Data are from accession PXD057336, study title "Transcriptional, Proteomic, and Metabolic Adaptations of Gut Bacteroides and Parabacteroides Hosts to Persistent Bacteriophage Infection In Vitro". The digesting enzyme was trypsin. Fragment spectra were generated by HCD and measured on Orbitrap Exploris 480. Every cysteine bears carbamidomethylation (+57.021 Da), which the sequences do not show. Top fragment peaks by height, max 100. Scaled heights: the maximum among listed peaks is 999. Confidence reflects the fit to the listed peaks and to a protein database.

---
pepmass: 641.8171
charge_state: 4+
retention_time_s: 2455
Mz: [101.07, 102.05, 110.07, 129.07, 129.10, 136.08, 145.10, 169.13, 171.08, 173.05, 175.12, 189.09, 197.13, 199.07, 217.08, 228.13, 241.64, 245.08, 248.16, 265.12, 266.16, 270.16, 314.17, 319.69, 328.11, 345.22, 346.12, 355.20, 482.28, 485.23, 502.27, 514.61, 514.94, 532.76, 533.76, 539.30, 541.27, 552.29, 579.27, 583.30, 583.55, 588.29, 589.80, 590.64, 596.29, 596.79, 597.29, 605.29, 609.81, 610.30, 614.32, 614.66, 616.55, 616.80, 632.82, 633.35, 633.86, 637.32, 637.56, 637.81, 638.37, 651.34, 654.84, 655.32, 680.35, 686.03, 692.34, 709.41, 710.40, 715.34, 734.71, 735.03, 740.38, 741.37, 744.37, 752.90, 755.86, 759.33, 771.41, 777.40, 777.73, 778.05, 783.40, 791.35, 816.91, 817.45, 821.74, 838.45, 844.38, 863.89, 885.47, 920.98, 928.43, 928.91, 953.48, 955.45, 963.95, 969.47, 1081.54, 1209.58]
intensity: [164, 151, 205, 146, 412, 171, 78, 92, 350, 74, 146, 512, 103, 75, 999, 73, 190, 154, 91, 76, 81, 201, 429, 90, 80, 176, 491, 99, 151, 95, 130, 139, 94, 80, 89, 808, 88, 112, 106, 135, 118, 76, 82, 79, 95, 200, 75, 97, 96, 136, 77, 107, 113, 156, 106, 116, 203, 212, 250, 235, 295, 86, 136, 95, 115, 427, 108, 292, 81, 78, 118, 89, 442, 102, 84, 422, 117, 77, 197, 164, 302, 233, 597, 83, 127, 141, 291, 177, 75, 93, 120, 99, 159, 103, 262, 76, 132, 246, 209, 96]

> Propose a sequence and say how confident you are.
TDEYSQAHKPVVQQDEAVGHAVR (confident, 99%)

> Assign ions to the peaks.
- b2, 217.08
- y5, 539.30
- y21+++, 783.40
- a2, 189.09
- b3, 346.12
- y20+++, 740.38
- y19+++, 686.03
- y14++, 752.90
- y6, 638.37
- y7, 709.41
- y22+++, 821.74
- y9, 953.48
- precursor-NH3++++, 637.56
- precursor-NH3++++ M+1, 637.81
- precursor-H2O++++, 637.32
- y10, 1081.54
- immonium H, 110.07
- y5++, 270.16
- y11-NH3++, 596.79
- y4++, 241.64
- y8, 838.45
- y3, 345.22
- immonium Y, 136.08
- immonium Q, 101.07
- b16++, 928.43
- y22++++ M+1, 616.80
- DE internal, 245.08
- y4, 482.28
- immonium E, 102.05
- y1, 175.12
- y12++, 654.84
- b17++, 963.95
- y14+++, 502.27
- y16++, 885.47
- y22++++, 616.55
- b10++, 579.27
- PV internal, 197.13
- y7++, 355.20
- y17++, 920.98
- y11, 1209.58
- y11-H2O++, 596.29
- b15++, 863.89
- PV-CO internal, 169.13
- y6++, 319.69
- y10++, 541.27
- y14-NH3++, 744.37
- HK internal, 266.16
- y10-NH3++, 532.76
- b3-H2O, 328.11
- y16+++, 590.64
- y17+++, 614.32
- b2-H2O, 199.07
- VQ internal, 228.13